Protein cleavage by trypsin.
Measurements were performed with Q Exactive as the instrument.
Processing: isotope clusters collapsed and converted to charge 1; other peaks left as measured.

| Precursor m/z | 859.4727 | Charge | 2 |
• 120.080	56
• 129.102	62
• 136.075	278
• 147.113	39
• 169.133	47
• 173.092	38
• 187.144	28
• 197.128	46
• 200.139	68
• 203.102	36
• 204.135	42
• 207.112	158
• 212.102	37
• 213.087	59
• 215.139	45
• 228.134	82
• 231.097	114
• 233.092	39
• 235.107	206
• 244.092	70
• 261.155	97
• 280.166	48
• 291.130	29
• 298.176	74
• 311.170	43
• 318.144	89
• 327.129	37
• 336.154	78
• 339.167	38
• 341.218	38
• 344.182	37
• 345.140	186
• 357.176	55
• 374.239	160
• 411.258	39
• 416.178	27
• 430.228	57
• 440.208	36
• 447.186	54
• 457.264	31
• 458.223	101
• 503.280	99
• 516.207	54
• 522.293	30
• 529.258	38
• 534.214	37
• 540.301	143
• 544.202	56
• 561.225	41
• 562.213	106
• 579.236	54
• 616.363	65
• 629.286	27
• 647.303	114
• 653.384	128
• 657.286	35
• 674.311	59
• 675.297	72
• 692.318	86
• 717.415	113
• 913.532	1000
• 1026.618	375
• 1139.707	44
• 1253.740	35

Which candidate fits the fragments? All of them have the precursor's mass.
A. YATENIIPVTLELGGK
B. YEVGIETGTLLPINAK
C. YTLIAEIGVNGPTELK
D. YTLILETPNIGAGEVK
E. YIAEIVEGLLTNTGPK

Answer: A (YATENIIPVTLELGGK).

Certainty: confident, 99%
What each peak is: 147.11 -> y1; 204.14 -> y2; 261.16 -> y3; 374.24 -> y4; 503.28 -> y5; 616.36 -> y6; 717.42 -> y7; 913.53 -> y9; 457.26 -> y9++; 1026.62 -> y10; 1139.71 -> y11; 1253.74 -> y12; 235.11 -> b2; 336.15 -> b3; 579.24 -> b5; 692.32 -> b6; 129.10 -> y1-H2O; 318.14 -> b3-H2O; 447.19 -> b4-H2O; 561.23 -> b5-H2O; 562.21 -> b5-NH3; 674.31 -> b6-H2O; 675.30 -> b6-NH3; 207.11 -> a2; 169.13 -> PV-CO internal; 173.09 -> AT internal; 187.14 -> TL-CO internal; 197.13 -> PV internal; 200.14 -> NI-CO internal; 203.10 -> TE-CO internal; 213.09 -> TE-H2O internal; 215.14 -> TL internal; 228.13 -> NI internal; 231.10 -> TE internal; 244.09 -> EN internal; 280.17 -> PVT-H2O internal; 298.18 -> PVT internal; 327.13 -> TEN-H2O internal; 339.17 -> ENI-H2O internal; 341.22 -> NII internal; 344.18 -> TLE internal; 345.14 -> TEN internal; 357.18 -> ENI internal; 411.26 -> IPVT internal; 416.18 -> ATEN internal; 458.22 -> TENI internal; 540.30 -> PVTLE internal; 653.38 -> PVTLEL internal; 136.08 -> immonium Y